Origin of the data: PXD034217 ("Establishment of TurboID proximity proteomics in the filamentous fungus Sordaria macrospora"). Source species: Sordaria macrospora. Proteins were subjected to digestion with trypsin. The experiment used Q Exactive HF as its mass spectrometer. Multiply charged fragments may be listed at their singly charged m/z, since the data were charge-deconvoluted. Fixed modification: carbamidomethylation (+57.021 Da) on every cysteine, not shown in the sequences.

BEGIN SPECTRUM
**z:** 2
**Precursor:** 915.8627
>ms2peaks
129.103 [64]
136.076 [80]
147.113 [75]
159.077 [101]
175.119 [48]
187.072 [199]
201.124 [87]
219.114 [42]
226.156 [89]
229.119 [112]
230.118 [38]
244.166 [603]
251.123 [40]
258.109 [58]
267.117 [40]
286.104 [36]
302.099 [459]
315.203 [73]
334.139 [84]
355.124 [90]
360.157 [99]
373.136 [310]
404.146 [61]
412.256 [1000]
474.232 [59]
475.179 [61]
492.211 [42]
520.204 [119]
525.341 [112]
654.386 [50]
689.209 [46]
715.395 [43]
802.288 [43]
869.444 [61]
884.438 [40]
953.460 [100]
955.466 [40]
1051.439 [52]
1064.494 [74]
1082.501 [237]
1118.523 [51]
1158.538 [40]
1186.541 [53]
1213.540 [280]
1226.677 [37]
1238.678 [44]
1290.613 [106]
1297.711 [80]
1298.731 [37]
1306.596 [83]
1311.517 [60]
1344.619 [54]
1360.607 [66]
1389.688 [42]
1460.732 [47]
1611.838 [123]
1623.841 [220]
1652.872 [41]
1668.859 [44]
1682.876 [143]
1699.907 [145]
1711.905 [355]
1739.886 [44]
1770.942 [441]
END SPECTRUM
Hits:
1. DADAFMES[+79.9663]DDEIPAPK (0.99)
Modified residues: phosphorylation on S8 | Monoisotopic mass: 1829.7067 Da | Mass error: +2.3 ppm | Matched intensity: 57% | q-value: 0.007 | Source protein: Eukaryotic translation initiation factor 3 subunit C (NIP1, A0A8S8ZJD4)
Explained peaks:
129.103  y1-H2O
147.113  y1
159.077  a2
187.072  b2
219.114  int(AF)
226.156  y2-H2O
244.166  y2
258.109  int(ADA)
302.099  b3
315.203  y3
334.139  int(DAF)
355.124  b4-H2O
373.136  b4
412.256  y4
492.211  a5
520.204  b5
525.341  y5
654.386  y6
884.438  y8
953.460  y9-H3PO4
1051.439  y9
1082.501  y10-H3PO4
1213.540  y11-H3PO4
1311.517  y11
1360.607  y12-H3PO4